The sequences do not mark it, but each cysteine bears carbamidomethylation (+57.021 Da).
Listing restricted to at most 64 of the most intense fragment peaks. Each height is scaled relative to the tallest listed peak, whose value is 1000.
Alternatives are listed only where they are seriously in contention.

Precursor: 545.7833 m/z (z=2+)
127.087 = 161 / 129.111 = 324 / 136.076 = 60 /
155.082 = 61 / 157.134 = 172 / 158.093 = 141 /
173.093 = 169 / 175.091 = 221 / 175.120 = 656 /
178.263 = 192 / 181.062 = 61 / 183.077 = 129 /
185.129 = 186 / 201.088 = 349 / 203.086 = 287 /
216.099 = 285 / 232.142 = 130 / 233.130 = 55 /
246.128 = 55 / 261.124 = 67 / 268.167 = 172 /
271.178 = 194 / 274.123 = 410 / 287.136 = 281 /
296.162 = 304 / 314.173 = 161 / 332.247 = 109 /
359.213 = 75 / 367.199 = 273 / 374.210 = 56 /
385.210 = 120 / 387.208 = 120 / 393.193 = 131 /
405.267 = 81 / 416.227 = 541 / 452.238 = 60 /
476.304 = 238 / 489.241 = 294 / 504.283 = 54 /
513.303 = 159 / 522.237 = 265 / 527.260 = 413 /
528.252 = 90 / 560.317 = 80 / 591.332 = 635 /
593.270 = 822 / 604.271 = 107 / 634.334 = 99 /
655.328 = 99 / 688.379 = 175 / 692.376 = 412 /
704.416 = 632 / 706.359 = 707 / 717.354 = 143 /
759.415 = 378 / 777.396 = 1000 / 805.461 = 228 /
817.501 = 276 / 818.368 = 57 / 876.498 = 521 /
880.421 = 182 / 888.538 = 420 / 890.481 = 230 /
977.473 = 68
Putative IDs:
  EAIALAESMR: firm, 99%
Chemical formula: C45H79N13O16S
Calculated mass: 1089.5488 Da
Share of listed intensity explained: 35%
Source protein: Acetyltransferase protein (RHE_CH03346, Q2K4X7)
Residues: 241-250
Organism: Rhizobium etli
Neutral mass: 1089.552 Da
Stretches of unproven order: E1-A2, S8-M9
Interpreted peaks:
  175.120 y1
  393.193 y3
  522.237 y4
  593.270 y5
  706.359 y6
  777.396 y7
  890.481 y8
  201.088 b2
  314.173 b3
  385.210 b4
  158.093 y1-NH3
  183.077 b2-H2O
  296.162 b3-H2O
  367.199 b4-H2O
  173.093 a2
Another precursor seems to contribute: SQAIVFVDGR (2+, m/z 546.30): b2 216.099, y2 232.142, b3 287.136, y6 692.376, y7 805.461, y8 876.498

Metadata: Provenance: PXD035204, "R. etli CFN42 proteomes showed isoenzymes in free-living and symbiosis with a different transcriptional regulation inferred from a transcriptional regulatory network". The biological source of the sample is Rhizobium etli CFN 42. Sample details: strain: CFN42; material: bacteroids from root nodules; setting: symbiosis with Phaseolus vulgaris; time: 18 days post-inoculation. Protein cleavage by trypsin. These are HCD spectra acquired on LTQ.